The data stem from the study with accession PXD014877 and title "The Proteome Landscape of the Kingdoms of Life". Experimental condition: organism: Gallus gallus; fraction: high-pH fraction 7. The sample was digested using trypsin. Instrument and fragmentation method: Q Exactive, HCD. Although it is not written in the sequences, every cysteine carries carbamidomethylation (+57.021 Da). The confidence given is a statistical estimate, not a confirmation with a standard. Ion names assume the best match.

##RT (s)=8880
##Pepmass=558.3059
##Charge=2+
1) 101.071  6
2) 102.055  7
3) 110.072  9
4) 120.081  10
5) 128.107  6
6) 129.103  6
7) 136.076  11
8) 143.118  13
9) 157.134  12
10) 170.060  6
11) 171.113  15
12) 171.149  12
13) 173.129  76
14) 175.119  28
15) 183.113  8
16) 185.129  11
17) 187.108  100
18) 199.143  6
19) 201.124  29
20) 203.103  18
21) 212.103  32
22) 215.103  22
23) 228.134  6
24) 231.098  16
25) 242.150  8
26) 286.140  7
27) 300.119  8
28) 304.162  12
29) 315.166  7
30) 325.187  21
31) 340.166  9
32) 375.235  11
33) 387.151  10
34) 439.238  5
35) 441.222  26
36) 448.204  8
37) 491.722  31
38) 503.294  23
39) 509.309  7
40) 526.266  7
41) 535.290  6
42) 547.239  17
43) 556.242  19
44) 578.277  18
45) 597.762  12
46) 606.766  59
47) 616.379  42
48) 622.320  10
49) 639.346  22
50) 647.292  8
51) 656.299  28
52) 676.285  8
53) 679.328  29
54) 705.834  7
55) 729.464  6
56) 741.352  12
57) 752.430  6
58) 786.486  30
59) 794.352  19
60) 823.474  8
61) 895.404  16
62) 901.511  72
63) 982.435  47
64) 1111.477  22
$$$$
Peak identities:
* 175.119 = y1+
* 375.235 = y3+
* 503.294 = y4+
* 616.379 = y5+
* 729.464 = y6+
* 786.486 = y7+
* 901.511 = y8+
* 215.103 = b2+
* 387.151 = b4+
* 187.108 = a2+
* 286.140 = DGL internal
* 101.071 = imm(Q)
Proposed peptide: DVDGLLQSLR, very strong
Calculated mass: 1114.5982 Da; Precursor error: -0.9 ppm; Share of listed intensity explained: 30%; Bond coverage: 7 of 9; Source protein: G-rich RNA sequence binding factor 1 (GRSF1, A0A8V0XM09); Protein positions: 207-216; Species: Gallus gallus; Stretches of unproven order: D1-V2, S8-L9